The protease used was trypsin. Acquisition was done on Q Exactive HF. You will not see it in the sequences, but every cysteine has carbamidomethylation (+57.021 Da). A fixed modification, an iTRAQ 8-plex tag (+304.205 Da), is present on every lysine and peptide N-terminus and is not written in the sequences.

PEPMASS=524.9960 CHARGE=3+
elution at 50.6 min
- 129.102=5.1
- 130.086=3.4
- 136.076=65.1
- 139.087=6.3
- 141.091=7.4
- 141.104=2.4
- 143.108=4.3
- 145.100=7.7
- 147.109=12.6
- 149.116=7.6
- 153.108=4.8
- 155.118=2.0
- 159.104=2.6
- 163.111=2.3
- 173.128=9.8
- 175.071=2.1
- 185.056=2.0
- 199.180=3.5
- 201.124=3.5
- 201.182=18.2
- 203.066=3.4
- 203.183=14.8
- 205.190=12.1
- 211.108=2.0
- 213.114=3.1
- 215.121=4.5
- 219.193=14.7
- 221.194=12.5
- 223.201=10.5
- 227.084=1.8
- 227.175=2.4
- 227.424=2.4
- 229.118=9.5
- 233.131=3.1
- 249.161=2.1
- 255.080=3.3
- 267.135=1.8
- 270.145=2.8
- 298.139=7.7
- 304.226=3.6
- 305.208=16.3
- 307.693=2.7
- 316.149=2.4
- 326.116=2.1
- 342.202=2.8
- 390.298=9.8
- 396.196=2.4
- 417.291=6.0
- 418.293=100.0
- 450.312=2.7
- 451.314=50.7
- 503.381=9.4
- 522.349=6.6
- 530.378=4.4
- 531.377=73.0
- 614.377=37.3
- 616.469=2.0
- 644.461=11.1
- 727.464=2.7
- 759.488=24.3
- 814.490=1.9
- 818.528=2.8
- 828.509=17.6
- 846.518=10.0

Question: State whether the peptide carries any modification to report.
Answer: No, nothing to report.

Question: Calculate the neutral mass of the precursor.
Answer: 1571.966 Da, from (m/z − 1.00728) × 3.

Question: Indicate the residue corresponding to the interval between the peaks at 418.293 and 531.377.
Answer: The gap comes to 113.084. The residue that fits is leucine or isoleucine (L/I), residue mass 113.084.

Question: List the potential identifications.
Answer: ILIDSIYK - 99%

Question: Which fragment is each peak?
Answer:
451.314  y1+ +K
614.377  y2+ +Y
307.693  y2++
727.464  y3+ +I
814.490  y4+ +S
418.293  b1+ +I
531.377  b2+ +L
644.461  b3+ +I
759.488  b4+ +D
846.518  b5+ +S
828.509  b5-H2O+
390.298  a1+
503.381  a2+
616.469  a3+
818.528  a5+
173.128  int. SI-CO
175.071  int. DS-CO
185.056  int. DS-H2O
199.180  int. LI-CO
201.124  int. SI
203.066  int. DS
227.175  int. LI
229.118  int. ID
298.139  int. IDS-H2O
316.149  int. IDS
342.202  int. LID
136.076  imm Y
305.208  whole tag